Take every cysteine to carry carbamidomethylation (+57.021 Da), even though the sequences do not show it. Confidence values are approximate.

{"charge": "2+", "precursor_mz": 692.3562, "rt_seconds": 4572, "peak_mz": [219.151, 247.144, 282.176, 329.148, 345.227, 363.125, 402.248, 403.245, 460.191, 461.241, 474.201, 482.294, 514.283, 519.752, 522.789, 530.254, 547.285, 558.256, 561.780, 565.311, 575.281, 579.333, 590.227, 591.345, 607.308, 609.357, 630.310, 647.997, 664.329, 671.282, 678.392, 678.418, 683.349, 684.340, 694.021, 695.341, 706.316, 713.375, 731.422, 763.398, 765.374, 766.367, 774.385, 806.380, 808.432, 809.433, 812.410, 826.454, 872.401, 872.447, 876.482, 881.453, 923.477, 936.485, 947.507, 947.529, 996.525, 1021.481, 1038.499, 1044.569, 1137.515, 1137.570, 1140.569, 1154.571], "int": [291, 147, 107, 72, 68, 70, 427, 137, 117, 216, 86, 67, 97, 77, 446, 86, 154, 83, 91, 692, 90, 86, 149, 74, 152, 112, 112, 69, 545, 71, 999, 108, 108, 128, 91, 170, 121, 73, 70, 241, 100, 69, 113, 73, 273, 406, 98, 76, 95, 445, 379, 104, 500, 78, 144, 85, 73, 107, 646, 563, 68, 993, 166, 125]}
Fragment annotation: 678.392 y6; 1137.570 y10; 565.311 y5; 1038.499 y9; 923.477 y8; 402.248 y4; 809.433 y7; 219.151 a2; 461.241 b4; 547.285 a5; 247.144 b2; 706.316 b6; 683.349 p-H2O++; 1021.481 b9-H2O; 575.281 b5; 474.201 int DNML; 558.256 b5-NH3; 519.752 y9++; 329.148 int VDN; 345.227 y3
Sequences that fit: {"FVVDNMLYGLGR": "almost certain, 99%"}
Precursor error: -2.8 ppm | Intensity explained: 49% | Bonds covered: 8 of 11 | Order not fixed by the main ion series: F1-V2, L10-R12

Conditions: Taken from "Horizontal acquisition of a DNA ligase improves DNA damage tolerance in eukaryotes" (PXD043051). The sample material stems from Adineta vaga. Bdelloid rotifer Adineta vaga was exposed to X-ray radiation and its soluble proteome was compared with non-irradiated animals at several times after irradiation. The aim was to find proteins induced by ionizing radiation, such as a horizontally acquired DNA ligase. The sample: material: whole animal soluble protein extract. Proteins were cut into peptides with trypsin. Data acquired on timsTOF Pro.